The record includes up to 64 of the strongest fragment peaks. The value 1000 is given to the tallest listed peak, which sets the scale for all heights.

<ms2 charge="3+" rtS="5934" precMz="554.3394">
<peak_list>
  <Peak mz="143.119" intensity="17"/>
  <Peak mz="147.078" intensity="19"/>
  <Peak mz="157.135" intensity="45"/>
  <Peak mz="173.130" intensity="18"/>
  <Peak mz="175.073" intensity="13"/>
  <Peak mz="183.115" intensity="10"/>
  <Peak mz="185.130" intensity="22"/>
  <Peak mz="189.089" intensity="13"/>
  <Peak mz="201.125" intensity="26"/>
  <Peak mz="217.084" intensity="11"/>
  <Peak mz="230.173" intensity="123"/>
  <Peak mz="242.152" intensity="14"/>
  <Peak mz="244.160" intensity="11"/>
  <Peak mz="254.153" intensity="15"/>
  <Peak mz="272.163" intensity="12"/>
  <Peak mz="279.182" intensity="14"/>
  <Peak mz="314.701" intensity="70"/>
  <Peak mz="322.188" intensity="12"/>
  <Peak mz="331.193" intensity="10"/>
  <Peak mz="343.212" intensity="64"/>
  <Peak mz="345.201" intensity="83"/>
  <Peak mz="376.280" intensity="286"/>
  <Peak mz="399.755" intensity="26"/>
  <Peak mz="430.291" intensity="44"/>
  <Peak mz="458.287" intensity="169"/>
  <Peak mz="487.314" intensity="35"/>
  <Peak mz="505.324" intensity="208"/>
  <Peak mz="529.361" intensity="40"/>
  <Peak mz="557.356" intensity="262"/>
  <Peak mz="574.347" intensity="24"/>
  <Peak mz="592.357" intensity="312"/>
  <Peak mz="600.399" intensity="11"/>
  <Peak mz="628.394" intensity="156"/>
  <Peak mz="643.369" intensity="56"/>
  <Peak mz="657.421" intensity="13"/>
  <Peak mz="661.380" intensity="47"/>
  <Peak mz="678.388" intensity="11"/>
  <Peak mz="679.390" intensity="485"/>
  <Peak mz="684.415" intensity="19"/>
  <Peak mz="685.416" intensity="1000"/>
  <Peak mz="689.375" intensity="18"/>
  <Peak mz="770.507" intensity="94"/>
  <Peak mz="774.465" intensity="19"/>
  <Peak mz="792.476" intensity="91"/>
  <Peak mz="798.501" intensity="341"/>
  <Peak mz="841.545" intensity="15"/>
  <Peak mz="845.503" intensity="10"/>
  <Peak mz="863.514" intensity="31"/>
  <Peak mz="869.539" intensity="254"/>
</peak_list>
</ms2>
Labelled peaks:
internal SS-CO	147.08
internal LA-CO	157.14
internal LS-CO	173.13
internal SS	175.07
internal LS-H2O	183.12
internal LA	185.13
internal SE-CO	189.09
internal LS	201.13
internal SE	217.08
intact tag	230.17
internal AGL	242.15
y2-H2O 2+	244.16
internal ALS-H2O	254.15
internal ALS	272.16
y4-H2O 2+	331.19
b1	345.20
y1	376.28
a2	430.29
b2	458.29
y2-H2O	487.31
y2	505.32
a3	529.36
b3	557.36
y3-H2O	574.35
y3	592.36
a4	600.40
b4	628.39
a5	657.42
y4-H2O	661.38
y4	679.39
b5	685.42
a6	770.51
y5-H2O	774.47
y5	792.48
b6	798.50
a7	841.55
y6-H2O	845.50
y6	863.51
b7	869.54
Candidate: (tmt)-DLVAGLALSSEK(tmt)
How sure: firm, 99%
Competing matches: none
PTMs: a TMT 6/10/11-plex tag on the N-terminus and a TMT 6/10/11-plex tag on K12; Monoisotopic mass: 1659.9813 Da; Mass error: +9.1 ppm; Intensity explained: 93%; Bonds covered: 11 of 11; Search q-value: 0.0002; Protein's organism: Desulfitobacterium hafniense; Measured neutral mass: 1659.996 Da; Order not fixed by the main ion series: none

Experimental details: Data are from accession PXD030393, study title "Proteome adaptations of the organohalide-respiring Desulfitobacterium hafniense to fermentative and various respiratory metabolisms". The sample was taken from Desulfitobacterium hafniense DCB-2. Conditions of this sample: strain: DCB-2; material: cells; extract: OFF-Gel peptide fraction; fraction: 01. Protease used: trypsin. Spectra from Orbitrap Fusion Lumos, fragmentation method HCD.